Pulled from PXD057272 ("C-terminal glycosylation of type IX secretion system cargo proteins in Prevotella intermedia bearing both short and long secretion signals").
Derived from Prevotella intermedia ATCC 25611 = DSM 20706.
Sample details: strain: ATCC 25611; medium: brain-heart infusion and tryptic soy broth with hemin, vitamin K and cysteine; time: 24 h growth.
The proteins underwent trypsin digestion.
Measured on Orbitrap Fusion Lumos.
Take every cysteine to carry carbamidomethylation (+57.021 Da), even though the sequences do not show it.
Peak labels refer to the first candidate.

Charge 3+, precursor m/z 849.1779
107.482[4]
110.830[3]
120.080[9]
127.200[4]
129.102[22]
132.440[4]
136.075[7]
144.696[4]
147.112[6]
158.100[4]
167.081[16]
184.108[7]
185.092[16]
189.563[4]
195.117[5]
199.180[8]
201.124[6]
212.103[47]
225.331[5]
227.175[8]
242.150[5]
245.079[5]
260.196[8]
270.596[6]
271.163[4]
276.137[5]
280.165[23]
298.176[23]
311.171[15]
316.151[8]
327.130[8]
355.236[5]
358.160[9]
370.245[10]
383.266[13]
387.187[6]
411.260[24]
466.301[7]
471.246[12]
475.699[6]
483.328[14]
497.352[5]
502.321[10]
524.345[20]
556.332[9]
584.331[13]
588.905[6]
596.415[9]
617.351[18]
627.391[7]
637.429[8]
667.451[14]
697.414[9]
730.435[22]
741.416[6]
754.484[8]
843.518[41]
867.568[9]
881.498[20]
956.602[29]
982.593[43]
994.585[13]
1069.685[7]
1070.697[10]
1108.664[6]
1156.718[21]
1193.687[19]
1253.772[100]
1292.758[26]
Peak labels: {"129.102": "y1-H2O", "147.112": "y1", "167.081": "internal PS-H2O", "184.108": "internal PN-CO", "185.092": "internal PS", "199.180": "internal LI-CO", "201.124": "internal SL", "212.103": "internal PN", "227.175": "internal LI", "242.150": "internal QL", "260.196": "y2", "280.165": "internal PSL-H2O", "298.176": "internal PSL", "311.171": "internal PNV", "316.151": "internal SLD", "327.130": "internal DPN", "355.236": "internal QLI", "358.160": "internal LDE", "370.245": "b3", "387.187": "internal ASLD", "411.260": "internal PSLI", "466.301": "b4-NH3", "471.246": "internal ILDE", "483.328": "b4", "502.321": "y4", "524.345": "internal PSLII", "596.415": "b5", "617.351": "y5", "627.391": "y11++", "637.429": "internal PSLIIL", "667.451": "b6", "730.435": "y6", "754.484": "b7", "843.518": "y7", "867.568": "b8", "956.602": "y8", "982.593": "b9", "1069.685": "y9", "1156.718": "y10", "1193.687": "b11", "1253.772": "y11", "1292.758": "b12"}
Proposed peptide: LKQLIASLDPNVPSLIILDEILK - secure
Mods: none
Bonds covered: 18 of 22
Measured neutral mass: 2544.512 Da
Residues the ladder does not order: L1-Q3, P10-N11, E20-I21